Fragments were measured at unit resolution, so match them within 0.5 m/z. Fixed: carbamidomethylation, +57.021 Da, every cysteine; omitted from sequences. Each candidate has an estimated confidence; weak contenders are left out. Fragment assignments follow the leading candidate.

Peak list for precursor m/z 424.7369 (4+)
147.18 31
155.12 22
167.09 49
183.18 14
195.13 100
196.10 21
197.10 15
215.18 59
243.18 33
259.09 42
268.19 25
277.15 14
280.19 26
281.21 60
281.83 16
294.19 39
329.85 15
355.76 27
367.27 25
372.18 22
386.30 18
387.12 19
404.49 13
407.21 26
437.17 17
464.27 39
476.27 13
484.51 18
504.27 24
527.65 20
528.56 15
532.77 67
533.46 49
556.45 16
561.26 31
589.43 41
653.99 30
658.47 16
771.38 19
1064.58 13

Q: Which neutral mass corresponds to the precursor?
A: 1694.918 Da, which is the difference m/z − 1.00728 multiplied by 4.

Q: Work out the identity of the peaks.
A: 147.18 = y1, 259.09 = b2-H2O, 277.15 = b2 or y2-NH3, 281.21 = y5^2+, 294.19 = y2, 355.76 = y9^3+, 372.18 = b3-H2O, 407.21 = y3, 464.27 = y4, 484.51 = y8^2+, 532.77 = y9^2+, 561.26 = y5, 589.43 = y10^2+, 653.99 = y11^2+, 1064.58 = y9

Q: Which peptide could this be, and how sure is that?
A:
- EM(+15.99)IELPLRHPGLFK: 0.99

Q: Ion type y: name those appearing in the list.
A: y1, y2, y3, y4, y5, y8, y9, y10 and y11.

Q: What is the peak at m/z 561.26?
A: m/z 561.26 = y5; the last 5 residues (PGLFK), charge 1+.